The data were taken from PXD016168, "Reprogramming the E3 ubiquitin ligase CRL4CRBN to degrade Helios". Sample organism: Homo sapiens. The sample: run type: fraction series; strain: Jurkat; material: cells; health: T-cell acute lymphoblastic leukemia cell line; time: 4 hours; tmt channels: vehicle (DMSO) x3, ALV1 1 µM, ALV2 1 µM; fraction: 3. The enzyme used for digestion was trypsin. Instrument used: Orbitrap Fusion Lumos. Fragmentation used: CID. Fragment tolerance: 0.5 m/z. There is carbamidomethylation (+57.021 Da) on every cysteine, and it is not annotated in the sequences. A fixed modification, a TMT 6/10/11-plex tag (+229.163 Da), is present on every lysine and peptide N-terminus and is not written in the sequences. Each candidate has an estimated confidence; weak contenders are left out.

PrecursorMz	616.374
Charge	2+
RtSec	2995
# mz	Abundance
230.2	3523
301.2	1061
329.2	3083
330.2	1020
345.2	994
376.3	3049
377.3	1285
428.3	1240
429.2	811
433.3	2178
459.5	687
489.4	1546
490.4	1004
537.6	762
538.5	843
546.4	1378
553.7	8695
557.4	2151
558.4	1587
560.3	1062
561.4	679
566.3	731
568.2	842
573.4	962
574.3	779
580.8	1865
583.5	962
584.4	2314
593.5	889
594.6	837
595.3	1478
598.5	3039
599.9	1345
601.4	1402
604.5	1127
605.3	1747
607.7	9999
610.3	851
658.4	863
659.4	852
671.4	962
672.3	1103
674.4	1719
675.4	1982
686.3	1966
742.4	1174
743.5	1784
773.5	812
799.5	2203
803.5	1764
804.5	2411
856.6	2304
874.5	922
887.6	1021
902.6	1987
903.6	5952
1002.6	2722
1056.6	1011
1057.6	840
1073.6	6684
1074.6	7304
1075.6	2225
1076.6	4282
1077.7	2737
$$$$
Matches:
1. DNNLLGK (fairly confident, 85%)
Modifications: only the fixed ones
Calculated mass: 1230.7338 Da
Bonds covered: 6 of 6
Assignments: b1 345.2, y1 376.3, y2 433.3, y3 546.4, b3 573.4, parent-H2O++ 607.7, a4 658.4, y4 659.4, b4 686.3, y5 773.5, b5 799.5, b6 856.6, y6 887.6